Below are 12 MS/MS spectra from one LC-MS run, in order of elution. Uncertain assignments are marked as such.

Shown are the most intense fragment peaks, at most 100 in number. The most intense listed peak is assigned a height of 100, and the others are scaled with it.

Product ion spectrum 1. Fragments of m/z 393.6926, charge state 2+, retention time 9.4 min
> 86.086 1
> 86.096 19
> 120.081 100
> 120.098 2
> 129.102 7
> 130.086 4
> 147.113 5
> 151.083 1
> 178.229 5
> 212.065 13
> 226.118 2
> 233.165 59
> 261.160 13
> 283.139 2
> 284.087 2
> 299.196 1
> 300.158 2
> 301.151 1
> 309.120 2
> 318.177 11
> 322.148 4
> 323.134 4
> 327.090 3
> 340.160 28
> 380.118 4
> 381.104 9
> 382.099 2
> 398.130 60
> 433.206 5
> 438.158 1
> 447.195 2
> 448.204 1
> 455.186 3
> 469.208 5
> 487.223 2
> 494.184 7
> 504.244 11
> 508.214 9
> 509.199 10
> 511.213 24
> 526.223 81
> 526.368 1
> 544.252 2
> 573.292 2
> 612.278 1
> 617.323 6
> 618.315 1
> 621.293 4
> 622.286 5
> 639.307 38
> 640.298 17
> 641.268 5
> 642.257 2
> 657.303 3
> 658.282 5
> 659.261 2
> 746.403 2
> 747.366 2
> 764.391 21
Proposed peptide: none found

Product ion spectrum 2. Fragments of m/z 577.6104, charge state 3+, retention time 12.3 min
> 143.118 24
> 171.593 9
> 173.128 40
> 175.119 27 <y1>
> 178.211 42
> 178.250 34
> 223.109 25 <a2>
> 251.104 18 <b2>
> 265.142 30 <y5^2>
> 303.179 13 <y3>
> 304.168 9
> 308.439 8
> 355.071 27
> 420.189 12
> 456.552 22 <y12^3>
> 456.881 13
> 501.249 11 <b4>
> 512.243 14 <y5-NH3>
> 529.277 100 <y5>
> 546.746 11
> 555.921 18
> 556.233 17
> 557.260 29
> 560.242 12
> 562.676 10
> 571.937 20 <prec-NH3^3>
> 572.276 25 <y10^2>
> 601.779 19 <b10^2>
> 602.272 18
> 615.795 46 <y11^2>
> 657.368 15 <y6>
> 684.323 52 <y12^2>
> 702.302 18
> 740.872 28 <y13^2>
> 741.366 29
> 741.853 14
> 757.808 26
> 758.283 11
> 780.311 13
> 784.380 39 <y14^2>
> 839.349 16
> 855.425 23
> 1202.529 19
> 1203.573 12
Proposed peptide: YSLHSYATEKPEGAR with a sodium ion in place of a proton (+21.982 Da) (unlocalised)
Estimated confidence: probable

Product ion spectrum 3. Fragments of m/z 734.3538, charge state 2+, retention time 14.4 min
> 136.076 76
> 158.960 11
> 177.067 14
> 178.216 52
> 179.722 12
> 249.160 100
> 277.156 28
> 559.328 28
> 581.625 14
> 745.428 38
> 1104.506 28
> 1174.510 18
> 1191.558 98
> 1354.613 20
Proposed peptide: no confident match

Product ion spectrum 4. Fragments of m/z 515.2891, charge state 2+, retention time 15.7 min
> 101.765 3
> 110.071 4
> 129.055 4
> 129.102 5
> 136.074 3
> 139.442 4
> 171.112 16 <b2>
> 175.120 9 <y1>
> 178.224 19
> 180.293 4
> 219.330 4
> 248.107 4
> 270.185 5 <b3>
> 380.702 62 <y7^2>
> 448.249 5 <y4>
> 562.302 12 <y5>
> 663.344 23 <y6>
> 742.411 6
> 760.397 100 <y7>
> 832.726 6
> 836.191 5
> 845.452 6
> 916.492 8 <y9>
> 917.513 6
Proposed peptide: LGVPTNSSVR
Estimated confidence: confident
Chemical formula: C43H76N14O15
Monoisotopic mass: 1028.5615 Da
Share of listed intensity explained: 74%

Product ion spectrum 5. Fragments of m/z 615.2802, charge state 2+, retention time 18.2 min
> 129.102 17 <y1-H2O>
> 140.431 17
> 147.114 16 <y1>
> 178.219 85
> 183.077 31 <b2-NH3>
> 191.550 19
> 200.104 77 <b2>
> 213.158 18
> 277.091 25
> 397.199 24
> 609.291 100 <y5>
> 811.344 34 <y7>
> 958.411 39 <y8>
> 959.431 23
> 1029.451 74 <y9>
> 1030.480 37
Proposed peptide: AQAFSDPDSYK at M+1
Estimated confidence: confident
Chemical formula: C54H77N13O20
Monoisotopic mass: 1227.5408 Da
Share of listed intensity explained: 61%

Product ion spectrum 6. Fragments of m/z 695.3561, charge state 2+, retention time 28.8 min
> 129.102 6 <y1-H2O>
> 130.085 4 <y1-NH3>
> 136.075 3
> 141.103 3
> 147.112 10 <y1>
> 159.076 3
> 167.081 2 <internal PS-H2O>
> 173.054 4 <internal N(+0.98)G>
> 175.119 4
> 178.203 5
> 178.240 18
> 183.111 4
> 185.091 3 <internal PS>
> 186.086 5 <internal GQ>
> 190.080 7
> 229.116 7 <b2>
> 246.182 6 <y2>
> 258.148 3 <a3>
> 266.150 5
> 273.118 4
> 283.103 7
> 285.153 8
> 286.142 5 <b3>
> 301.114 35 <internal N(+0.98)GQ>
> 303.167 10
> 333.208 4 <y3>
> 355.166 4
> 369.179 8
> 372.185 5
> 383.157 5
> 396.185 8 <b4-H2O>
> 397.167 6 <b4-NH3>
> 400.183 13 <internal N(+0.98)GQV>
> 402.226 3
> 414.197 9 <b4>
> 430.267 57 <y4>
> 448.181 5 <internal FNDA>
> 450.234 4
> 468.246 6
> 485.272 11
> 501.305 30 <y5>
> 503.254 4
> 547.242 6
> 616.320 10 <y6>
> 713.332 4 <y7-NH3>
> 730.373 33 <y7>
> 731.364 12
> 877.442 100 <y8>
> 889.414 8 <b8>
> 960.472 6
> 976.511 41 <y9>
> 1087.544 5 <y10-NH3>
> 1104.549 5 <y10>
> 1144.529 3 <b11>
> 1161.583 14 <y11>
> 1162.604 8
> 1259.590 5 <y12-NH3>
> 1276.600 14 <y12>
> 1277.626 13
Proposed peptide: LN(+0.98)GQVFNDAPSVK
Estimated confidence: confident
Chemical formula: C61H96N16O21
Monoisotopic mass: 1388.6936 Da
Share of listed intensity explained: 72%

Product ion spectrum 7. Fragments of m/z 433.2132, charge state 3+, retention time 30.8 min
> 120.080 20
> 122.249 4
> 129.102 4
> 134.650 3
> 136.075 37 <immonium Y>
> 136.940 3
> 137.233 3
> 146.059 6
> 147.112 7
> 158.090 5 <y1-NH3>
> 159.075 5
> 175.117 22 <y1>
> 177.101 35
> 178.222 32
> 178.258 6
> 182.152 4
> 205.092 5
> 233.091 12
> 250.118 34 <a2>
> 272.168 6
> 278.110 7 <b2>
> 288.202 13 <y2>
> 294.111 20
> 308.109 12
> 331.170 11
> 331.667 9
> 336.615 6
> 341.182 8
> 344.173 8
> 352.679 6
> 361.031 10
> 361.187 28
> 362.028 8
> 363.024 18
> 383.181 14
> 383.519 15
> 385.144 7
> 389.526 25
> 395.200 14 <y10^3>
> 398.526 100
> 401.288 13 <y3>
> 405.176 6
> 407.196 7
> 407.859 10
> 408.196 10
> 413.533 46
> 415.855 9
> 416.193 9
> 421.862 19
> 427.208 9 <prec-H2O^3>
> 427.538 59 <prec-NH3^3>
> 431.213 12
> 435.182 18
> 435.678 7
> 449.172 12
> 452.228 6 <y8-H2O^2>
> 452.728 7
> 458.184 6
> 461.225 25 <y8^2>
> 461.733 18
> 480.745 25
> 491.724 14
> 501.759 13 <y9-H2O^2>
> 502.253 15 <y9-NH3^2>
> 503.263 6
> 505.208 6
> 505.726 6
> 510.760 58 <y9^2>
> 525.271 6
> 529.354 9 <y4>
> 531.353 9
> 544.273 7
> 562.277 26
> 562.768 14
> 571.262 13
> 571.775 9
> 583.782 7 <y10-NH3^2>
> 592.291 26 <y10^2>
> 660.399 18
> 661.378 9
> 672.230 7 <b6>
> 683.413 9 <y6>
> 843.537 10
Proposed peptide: NYVAEGPQILR + a calcium ion in place of two protons (+37.947 Da) (site open)
Estimated confidence: probable

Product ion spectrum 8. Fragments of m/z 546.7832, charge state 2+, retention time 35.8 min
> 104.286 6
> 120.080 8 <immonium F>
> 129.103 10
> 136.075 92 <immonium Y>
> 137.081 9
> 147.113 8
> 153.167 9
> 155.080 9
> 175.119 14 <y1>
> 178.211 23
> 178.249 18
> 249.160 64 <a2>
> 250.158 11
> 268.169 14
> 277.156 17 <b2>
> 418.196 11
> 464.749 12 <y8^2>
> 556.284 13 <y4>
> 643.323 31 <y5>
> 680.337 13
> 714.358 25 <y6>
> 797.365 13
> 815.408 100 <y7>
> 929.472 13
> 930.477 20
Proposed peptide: YLTASAYFR at M+1
Estimated confidence: confident
Chemical formula: C52H74N12O14
Monoisotopic mass: 1090.5447 Da
Share of listed intensity explained: 67%

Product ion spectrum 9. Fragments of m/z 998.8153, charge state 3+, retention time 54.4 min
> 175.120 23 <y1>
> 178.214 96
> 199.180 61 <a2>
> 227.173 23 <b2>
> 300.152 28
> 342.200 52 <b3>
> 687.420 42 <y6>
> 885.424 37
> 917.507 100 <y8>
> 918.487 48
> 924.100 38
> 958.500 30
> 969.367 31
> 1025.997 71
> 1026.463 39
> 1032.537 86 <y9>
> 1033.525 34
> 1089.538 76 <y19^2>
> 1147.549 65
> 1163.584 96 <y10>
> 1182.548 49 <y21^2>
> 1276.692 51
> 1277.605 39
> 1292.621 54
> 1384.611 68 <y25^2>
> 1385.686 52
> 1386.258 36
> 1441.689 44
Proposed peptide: ILDASMADKGEITGMYLMDTEGQIITR, carrying a sodium ion in place of a proton (+21.982 Da) at an undetermined site
Estimated confidence: possible

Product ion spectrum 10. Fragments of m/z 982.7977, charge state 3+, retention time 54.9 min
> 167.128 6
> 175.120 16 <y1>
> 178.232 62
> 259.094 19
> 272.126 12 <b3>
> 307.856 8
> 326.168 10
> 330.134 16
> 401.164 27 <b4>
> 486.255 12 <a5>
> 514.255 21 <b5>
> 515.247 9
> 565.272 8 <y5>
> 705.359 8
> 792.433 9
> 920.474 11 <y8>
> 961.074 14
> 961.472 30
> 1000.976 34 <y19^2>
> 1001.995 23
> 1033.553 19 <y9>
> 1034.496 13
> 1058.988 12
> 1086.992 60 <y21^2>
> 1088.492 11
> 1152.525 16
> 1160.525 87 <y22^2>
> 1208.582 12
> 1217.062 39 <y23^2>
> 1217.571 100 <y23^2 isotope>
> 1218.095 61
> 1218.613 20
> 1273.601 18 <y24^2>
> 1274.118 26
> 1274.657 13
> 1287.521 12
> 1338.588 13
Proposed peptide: AAEEIIFGDAEVTTGASNDLQQVTSMAR with a sodium ion in place of a proton (+21.982 Da) (unlocalised)
Estimated confidence: possible

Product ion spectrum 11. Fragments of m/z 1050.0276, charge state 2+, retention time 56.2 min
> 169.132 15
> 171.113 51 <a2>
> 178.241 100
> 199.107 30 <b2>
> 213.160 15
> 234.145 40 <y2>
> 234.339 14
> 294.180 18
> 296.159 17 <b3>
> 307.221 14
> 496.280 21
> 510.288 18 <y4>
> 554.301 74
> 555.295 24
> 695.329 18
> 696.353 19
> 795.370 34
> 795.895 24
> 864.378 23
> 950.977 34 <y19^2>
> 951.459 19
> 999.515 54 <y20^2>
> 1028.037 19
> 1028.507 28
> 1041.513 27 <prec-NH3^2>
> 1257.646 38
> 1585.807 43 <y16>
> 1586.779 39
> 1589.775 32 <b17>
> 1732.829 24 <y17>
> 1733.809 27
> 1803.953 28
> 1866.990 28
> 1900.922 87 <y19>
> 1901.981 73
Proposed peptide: TPPAFGGIDGVNAVAAEYLSK, carrying a sodium ion in place of a proton (+21.982 Da) at an undetermined site
Estimated confidence: possible

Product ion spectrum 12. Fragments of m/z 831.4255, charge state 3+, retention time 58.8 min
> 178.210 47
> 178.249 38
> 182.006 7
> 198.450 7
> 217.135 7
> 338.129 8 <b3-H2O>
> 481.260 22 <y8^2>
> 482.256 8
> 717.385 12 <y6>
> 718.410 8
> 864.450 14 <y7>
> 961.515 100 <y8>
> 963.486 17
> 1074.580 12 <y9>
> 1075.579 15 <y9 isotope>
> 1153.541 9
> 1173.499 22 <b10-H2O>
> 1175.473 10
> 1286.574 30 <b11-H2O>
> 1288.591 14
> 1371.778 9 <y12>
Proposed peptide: EPEFYTSHEALLLPFEQALTR at M+1
Estimated confidence: probable
Chemical formula: C115H171N27O35
Monoisotopic mass: 2490.2431 Da
Share of listed intensity explained: 59%

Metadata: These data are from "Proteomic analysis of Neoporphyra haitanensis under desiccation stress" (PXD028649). Taxonomy: Pyropia haitanensis. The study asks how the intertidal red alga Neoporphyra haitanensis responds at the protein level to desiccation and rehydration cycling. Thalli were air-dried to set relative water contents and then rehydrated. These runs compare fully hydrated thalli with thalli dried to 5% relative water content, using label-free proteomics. Freeze-dried thalli lysed in SDT buffer, acetone-precipitated, trypsin-digested, desalted; peptides fractionated and analysed by nano-LC (Easy-nLC 1200, PepMap C18) MS/MS on an Orbitrap Fusion Lumos; label-free quantification. Conditions of this sample: material: thalli; treatment: hydrated (control). Proteins were digested with trypsin. Spectra were recorded on Orbitrap Fusion Lumos using HCD fragmentation.